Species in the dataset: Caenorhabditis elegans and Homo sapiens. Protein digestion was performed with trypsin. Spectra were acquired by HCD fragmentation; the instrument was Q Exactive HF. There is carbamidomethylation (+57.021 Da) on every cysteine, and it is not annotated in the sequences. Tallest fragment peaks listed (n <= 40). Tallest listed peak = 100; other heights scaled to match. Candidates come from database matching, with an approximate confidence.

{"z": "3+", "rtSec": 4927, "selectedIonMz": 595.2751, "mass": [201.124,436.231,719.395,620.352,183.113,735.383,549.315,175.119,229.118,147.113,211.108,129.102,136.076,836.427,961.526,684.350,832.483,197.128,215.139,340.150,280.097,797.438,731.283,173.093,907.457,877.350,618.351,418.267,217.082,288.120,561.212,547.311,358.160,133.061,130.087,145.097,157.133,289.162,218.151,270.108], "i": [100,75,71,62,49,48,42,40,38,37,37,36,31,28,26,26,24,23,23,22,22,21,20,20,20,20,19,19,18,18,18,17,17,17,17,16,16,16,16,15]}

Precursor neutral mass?
The expression (m/z − 1.00728) × 3 evaluates to 1782.803 Da.

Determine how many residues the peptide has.
Residue count: 15.

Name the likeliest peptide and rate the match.
M[+15.9949]FHESTQATDALFNR [almost certain]

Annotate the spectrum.
y3 436.231, y5 620.352, y6 735.383, y4 549.315, y1 175.119, y7 836.427, b6-H2O 731.283, y8 907.457, b7 877.350, ATD internal 288.120, b4 561.212, y2 289.162, ATD-H2O internal 270.108